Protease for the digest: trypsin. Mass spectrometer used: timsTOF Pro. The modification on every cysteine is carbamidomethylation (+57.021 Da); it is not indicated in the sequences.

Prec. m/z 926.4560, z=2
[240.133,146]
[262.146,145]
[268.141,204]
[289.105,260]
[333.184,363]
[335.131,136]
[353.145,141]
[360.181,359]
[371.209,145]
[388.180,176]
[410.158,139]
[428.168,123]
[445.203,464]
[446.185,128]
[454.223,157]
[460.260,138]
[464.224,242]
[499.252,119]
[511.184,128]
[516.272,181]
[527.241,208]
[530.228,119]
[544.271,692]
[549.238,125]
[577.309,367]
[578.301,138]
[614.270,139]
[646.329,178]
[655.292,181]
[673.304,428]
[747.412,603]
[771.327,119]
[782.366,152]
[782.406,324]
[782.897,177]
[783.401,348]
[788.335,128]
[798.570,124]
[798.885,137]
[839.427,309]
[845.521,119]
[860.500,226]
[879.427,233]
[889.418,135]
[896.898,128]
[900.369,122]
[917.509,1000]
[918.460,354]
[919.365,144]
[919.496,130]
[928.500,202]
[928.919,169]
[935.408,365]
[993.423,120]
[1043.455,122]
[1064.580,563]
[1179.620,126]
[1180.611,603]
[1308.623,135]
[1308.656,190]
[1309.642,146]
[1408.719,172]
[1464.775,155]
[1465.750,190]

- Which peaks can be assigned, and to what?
  262.146 y2 +SR, 333.184 y3 +A, 464.224 y4 +M, 577.309 y5 +L, 747.412 y7 +GL, 860.500 y8 +L, 917.509 y9 +G, 1064.580 y10 +F, 1179.620 y11 +D, 1308.656 y12 +E, 1464.775 y14 +GV, 782.406 y15++ +V, 839.427 y16++ +N, 388.180 b4, 445.203 b5 +G, 544.271 b6 +V, 673.304 b7 +E, 788.335 b8 +D, 935.408 b9 +F, 646.329 y12-NH3++, 428.168 b5-NH3, 527.241 b6-NH3, 655.292 b7-H2O, 771.327 b8-NH3, 516.272 a6

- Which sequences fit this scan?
  1. SSNVGVEDFGLGLLMASR [99%]

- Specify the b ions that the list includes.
  b4, b5, b6, b7, b8 and b9.

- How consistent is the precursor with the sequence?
  Expected m/z 926.4671; deviation -12.0 ppm.

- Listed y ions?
  y2, y3, y4, y5, y7, y8, y9, y10, y11, y12, y14, y15 and y16.